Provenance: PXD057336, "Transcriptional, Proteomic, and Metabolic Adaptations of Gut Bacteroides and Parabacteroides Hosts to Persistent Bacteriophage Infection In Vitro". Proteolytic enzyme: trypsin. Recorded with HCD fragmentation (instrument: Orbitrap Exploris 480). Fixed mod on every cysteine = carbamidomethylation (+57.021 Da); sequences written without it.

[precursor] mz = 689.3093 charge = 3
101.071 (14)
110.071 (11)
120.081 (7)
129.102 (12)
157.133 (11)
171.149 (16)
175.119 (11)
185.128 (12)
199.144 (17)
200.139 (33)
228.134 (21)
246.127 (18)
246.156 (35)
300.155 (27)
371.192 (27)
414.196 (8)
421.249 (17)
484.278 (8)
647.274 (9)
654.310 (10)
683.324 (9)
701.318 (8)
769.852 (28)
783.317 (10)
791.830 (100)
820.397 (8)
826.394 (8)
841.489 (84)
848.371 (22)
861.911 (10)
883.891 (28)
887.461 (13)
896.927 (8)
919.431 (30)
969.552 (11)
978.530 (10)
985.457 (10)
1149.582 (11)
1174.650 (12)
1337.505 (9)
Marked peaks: 175.12 -> y1+, 246.16 -> y2+, 647.27 -> y6+, 791.83 -> y14++, 848.37 -> y15++, 883.89 -> y16++, 300.16 -> b3+, 371.19 -> b4+, 484.28 -> b5+, 783.32 -> y14-NH3++, 101.07 -> imm. Q
Possible peptides:
* ADIALPCATQNELNGDDAR with a sodium ion in place of a proton (+21.982 Da) (unlocalised) (prob. 0.40)
* something unlisted (prob. 0.60)